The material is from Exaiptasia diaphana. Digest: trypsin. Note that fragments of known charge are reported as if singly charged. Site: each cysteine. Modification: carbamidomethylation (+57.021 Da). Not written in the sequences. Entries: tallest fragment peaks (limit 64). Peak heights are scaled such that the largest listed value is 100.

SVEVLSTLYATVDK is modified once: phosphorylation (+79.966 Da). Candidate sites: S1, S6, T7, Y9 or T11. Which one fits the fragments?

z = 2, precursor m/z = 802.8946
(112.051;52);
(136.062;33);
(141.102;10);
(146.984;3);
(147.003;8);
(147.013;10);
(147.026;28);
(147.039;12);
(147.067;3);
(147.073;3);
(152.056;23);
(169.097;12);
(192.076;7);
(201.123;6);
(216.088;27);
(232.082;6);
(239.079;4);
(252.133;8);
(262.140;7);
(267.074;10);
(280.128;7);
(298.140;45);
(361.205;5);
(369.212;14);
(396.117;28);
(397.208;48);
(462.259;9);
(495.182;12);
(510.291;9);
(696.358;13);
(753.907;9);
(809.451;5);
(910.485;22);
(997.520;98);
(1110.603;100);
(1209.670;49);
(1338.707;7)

Site assignment: S1 (S[+79.9663]VEVLSTLYATVDK). There is a fit between y9 at 997.520, y10 at 1110.603 and y11 at 1209.670 and S1, and none between y9 at 997.520, y10 at 1110.603 and y11 at 1209.670 and S6. A modification at S1 accounts for y9 at 997.520, y10 at 1110.603 and y11 at 1209.670, whereas one at T7 does not. Modification at S1 explains y9 at 997.520, y10 at 1110.603 and y11 at 1209.670; modification at Y9 does not.

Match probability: 99%
Fragment assignments:
- 169.097: b2-H3PO4
- 201.123: int. LS
- 239.079: a2
- 262.140: y2
- 267.074: b2
- 298.140: b3-H3PO4
- 361.205: y3
- 396.117: b3
- 397.208: b4-H3PO4
- 462.259: y4
- 495.182: b4
- 510.291: b5-H3PO4
- 696.358: y6
- 753.907: parent-H3PO4++
- 809.451: y7
- 910.485: y8
- 997.520: y9
- 1110.603: y10
- 1209.670: y11
- 1338.707: y12